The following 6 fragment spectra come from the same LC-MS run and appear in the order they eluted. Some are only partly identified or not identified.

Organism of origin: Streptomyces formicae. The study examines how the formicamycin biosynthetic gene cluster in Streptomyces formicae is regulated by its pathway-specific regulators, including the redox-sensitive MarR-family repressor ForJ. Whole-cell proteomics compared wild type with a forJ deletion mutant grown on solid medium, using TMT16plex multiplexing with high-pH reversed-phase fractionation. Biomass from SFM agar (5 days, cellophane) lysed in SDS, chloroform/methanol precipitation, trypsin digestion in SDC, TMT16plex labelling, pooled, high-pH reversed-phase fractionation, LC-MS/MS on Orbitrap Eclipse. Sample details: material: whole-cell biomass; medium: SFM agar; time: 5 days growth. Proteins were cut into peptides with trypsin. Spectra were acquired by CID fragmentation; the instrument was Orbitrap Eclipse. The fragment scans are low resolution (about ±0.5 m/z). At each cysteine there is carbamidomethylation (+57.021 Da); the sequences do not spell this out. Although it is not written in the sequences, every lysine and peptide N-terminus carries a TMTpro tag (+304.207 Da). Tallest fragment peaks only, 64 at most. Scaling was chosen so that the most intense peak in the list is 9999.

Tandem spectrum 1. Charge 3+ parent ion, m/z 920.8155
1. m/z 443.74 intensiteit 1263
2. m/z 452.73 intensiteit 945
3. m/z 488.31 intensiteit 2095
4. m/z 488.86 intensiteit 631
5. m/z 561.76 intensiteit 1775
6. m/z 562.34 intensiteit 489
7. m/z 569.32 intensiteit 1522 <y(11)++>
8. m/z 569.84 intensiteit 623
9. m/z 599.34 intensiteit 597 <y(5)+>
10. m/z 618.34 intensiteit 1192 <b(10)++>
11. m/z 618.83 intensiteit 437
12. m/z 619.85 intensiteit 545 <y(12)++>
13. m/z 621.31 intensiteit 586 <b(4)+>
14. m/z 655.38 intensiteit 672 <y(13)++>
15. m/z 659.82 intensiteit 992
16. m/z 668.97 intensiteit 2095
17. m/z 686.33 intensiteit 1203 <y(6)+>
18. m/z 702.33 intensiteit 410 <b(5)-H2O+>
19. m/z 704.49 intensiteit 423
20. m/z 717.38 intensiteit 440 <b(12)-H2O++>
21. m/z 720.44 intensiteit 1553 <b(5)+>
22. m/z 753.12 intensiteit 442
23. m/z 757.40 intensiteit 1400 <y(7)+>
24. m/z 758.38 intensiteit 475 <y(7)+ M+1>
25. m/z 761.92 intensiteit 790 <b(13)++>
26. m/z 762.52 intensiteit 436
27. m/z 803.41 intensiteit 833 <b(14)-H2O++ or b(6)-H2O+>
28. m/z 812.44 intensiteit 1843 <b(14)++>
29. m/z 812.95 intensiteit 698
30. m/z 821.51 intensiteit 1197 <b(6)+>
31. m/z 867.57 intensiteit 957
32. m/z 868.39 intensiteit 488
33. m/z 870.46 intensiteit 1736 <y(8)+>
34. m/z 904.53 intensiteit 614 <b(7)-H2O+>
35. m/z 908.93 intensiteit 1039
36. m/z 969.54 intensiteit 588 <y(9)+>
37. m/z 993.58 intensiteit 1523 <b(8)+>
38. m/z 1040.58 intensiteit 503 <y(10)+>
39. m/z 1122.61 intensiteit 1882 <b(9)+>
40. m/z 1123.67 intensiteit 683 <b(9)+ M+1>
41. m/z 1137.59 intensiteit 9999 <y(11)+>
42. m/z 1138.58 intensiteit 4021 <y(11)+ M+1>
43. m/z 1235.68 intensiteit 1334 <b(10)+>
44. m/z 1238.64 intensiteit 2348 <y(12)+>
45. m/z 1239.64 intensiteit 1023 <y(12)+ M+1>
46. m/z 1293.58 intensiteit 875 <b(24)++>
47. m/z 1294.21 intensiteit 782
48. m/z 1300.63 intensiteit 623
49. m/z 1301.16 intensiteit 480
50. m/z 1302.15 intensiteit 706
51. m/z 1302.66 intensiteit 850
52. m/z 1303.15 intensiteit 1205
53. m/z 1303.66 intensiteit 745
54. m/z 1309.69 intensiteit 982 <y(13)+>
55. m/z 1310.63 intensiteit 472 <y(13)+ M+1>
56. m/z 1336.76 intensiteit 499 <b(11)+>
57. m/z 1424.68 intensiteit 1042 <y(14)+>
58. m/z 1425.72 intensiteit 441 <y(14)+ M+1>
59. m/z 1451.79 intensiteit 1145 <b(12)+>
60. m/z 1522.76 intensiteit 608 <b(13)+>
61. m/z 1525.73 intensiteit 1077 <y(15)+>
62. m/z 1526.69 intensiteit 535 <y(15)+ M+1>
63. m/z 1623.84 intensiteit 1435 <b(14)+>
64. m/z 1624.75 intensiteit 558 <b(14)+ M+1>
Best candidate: ATGSVTTAELTDATPAVLASHATDR
Reliability: 99%
Competing matches: none
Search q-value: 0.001 | Residues whose order the peaks leave open: A1-S4, T7-A8, H21-D24

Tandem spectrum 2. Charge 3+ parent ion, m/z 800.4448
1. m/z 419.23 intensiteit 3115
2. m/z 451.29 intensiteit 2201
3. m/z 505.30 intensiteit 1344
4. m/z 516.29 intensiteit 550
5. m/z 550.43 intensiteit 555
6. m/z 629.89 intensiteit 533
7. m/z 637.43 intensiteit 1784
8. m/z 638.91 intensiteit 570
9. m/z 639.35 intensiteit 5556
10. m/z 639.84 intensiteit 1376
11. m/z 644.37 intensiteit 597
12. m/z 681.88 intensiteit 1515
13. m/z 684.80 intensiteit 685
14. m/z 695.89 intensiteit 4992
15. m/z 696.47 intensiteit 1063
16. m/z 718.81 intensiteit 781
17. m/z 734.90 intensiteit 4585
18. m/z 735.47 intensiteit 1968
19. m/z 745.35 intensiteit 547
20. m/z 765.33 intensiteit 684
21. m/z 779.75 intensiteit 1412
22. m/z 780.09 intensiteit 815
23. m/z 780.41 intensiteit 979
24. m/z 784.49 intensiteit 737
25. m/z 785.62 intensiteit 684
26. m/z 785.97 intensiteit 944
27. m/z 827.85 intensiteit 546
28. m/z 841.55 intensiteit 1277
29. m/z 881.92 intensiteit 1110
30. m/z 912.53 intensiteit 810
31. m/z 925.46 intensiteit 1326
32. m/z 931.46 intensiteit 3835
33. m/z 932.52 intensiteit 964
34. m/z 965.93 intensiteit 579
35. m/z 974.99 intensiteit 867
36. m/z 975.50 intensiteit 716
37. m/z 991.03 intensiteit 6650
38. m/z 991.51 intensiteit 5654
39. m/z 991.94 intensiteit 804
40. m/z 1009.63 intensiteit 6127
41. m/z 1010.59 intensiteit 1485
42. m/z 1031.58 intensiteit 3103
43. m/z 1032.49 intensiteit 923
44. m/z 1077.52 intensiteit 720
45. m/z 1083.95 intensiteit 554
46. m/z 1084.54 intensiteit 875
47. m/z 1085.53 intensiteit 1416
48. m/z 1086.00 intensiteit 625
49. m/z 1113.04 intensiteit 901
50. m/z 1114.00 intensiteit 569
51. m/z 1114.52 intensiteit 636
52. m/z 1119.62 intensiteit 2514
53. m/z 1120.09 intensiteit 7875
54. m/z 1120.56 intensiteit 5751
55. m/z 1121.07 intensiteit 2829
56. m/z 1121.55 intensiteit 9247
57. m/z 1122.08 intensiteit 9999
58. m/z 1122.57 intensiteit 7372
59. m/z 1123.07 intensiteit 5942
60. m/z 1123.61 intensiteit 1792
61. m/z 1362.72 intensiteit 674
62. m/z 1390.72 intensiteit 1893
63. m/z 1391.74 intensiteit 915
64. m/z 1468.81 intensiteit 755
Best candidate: no reliable match

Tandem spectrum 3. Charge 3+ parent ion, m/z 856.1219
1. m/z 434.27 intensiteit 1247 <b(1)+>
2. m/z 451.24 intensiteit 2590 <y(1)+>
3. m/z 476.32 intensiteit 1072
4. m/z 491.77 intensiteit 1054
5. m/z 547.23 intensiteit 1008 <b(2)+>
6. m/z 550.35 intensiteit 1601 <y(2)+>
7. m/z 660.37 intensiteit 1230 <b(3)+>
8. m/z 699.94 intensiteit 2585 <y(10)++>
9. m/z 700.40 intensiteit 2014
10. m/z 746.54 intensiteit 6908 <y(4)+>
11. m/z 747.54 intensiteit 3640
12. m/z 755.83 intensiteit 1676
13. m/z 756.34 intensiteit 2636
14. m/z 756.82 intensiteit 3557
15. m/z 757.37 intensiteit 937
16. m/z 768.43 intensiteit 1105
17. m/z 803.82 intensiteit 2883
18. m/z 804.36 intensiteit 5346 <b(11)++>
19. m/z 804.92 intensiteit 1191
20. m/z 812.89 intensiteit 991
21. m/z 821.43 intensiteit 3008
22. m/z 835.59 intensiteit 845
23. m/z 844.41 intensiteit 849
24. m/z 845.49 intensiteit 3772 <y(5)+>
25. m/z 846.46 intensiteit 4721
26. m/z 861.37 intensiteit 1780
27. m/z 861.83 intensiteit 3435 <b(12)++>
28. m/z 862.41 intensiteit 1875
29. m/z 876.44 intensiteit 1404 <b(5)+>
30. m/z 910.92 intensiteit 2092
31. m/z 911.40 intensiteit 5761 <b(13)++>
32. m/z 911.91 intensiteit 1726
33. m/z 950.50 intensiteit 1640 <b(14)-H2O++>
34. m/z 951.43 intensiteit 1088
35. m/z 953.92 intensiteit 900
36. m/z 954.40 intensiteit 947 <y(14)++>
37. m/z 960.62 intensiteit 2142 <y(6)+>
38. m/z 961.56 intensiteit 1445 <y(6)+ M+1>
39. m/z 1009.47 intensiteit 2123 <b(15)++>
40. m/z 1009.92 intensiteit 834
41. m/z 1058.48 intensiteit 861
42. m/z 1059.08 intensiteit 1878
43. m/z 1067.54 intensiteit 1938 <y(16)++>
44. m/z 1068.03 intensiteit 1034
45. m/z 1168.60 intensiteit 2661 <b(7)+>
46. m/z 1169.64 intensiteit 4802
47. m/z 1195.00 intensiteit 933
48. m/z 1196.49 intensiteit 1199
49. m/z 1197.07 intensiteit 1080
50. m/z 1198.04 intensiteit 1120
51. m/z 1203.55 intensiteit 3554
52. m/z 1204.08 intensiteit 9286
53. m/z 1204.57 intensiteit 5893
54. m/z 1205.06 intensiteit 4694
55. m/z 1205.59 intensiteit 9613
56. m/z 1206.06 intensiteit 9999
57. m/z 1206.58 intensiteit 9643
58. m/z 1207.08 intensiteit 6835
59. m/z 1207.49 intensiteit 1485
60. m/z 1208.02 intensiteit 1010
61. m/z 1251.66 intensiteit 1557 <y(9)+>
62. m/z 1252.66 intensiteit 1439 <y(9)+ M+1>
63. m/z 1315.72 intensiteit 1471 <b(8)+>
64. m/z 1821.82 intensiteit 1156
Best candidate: ELLSEYEFPGDDVPVVK with a sodium ion in place of a proton (+21.982 Da); the site is not settled
Reliability: 90%
Competing matches: none

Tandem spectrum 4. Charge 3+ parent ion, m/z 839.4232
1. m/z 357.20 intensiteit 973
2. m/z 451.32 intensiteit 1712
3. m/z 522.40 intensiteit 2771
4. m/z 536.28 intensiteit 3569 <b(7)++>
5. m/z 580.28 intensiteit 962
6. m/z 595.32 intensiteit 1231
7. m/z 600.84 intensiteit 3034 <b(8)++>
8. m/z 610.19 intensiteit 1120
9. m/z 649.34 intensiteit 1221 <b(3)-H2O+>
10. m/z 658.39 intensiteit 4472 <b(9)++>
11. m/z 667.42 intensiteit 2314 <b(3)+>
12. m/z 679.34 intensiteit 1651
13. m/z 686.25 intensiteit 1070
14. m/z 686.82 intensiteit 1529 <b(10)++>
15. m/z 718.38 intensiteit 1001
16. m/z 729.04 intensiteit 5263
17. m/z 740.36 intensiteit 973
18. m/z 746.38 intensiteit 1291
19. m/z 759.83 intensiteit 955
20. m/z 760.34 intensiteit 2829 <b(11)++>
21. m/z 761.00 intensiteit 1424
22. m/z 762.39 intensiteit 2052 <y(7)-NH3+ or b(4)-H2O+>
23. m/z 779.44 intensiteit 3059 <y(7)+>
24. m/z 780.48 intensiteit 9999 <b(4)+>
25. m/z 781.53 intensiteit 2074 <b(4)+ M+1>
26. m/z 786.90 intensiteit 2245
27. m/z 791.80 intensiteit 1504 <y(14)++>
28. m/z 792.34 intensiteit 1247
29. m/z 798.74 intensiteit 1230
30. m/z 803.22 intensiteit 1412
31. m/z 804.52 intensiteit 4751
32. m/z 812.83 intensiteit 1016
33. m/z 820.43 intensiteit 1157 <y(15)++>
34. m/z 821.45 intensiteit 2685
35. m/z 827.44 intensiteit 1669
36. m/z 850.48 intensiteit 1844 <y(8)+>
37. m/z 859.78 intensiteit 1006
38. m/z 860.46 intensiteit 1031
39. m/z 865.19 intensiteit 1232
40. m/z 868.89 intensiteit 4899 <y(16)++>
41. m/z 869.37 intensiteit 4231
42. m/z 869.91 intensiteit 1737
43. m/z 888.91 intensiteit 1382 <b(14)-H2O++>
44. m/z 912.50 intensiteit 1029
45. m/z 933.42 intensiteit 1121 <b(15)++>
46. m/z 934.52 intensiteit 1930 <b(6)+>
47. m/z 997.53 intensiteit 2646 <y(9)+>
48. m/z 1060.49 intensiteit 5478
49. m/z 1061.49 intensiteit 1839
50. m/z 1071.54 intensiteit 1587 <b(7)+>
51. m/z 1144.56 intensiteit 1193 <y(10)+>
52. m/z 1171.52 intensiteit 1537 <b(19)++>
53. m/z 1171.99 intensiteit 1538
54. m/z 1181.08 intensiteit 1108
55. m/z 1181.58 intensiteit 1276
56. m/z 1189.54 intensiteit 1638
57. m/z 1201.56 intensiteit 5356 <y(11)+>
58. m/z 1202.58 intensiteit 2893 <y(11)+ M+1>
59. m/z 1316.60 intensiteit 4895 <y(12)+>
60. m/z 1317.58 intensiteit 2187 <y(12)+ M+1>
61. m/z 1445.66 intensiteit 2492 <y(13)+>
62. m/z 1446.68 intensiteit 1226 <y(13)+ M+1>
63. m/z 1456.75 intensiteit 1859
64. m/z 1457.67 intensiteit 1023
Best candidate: NFTLPGHEN(deam)GFFAGATLFDR
Reliability: 90%
Competing matches: none
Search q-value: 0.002 | Residues whose order the peaks leave open: N1-T3, G14-A15, T16-D19

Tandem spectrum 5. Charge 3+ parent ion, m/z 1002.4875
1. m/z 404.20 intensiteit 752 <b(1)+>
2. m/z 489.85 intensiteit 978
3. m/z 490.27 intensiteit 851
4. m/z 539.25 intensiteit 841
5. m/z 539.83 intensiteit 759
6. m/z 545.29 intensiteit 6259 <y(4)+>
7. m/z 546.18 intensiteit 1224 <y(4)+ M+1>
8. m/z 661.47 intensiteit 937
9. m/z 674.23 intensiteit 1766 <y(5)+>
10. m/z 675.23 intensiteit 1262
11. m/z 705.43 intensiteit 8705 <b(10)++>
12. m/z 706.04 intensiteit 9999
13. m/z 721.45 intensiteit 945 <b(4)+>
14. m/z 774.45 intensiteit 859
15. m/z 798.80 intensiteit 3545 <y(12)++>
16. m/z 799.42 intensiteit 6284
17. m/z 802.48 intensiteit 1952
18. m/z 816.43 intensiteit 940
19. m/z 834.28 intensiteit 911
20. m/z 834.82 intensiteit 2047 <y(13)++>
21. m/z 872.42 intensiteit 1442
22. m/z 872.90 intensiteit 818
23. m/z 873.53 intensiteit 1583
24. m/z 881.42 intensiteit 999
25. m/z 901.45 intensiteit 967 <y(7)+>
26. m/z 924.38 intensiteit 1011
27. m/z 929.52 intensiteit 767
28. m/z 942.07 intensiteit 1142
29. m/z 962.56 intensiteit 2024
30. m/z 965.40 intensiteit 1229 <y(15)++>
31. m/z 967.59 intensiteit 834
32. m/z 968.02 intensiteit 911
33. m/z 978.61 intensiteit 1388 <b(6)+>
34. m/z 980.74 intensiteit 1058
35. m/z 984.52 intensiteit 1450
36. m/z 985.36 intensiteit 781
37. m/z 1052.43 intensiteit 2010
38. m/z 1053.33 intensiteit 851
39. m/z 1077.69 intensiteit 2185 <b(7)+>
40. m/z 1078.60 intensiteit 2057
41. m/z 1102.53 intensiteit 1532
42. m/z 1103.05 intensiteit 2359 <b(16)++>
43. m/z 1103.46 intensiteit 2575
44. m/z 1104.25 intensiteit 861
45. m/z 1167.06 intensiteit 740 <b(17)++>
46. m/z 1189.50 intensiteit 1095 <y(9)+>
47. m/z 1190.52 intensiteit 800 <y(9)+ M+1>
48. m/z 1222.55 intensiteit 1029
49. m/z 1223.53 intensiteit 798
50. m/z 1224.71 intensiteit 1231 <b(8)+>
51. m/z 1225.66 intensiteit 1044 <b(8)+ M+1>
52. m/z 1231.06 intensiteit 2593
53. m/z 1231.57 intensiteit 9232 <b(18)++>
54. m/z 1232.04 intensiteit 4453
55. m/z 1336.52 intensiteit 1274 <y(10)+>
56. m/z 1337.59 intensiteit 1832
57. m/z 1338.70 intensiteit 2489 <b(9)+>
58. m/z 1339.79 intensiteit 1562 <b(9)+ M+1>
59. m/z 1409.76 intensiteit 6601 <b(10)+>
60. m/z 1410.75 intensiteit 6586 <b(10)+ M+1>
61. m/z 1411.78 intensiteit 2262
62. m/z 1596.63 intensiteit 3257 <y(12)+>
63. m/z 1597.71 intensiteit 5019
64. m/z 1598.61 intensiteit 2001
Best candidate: VIGFQEVFNAPYFCQVQEPEHY
Reliability: 99%
Competing matches: none
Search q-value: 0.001 | Residues whose order the peaks leave open: I2-F4, Q5-E6, P11-Y12, C14-Q15, P19-Y22

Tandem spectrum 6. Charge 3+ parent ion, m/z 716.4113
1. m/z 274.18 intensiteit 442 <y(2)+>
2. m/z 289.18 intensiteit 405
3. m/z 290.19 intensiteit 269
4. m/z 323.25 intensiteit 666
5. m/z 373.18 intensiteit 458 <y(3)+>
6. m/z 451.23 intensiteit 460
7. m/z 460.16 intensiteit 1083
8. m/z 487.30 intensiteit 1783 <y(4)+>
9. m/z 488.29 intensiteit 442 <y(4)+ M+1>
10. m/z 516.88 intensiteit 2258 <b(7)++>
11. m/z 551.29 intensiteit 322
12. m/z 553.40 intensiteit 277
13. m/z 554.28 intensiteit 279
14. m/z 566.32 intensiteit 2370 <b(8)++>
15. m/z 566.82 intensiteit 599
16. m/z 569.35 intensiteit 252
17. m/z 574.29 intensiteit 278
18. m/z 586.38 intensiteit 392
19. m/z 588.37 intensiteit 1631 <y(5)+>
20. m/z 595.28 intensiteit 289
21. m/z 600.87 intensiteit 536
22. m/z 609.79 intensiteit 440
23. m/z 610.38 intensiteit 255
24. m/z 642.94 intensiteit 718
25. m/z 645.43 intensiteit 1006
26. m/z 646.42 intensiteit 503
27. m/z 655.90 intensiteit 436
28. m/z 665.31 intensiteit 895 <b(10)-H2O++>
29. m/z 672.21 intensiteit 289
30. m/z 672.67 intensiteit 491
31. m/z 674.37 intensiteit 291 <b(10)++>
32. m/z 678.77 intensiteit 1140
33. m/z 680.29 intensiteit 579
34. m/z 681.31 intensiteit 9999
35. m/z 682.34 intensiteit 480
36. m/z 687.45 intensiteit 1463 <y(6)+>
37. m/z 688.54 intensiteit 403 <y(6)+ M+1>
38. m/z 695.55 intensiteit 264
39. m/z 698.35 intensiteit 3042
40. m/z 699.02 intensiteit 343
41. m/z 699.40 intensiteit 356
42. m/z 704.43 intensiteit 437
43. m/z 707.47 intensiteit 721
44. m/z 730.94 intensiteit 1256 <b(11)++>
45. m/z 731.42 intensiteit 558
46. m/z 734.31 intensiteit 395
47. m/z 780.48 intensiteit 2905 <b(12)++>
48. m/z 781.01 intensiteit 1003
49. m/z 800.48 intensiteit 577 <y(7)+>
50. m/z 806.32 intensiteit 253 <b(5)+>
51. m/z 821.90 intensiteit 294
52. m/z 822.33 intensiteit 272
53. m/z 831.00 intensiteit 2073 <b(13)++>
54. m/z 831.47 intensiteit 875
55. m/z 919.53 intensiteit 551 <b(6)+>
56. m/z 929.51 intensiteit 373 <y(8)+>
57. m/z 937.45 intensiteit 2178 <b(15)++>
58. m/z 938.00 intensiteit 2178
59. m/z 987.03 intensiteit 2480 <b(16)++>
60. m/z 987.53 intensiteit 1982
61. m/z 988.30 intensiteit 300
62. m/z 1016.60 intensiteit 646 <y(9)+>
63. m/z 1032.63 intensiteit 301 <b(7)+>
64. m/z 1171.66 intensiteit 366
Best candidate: AETAELLVSELVTNVVR
Reliability: 90%
Competing matches: none
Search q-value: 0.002 | Residues whose order the peaks leave open: A1-E5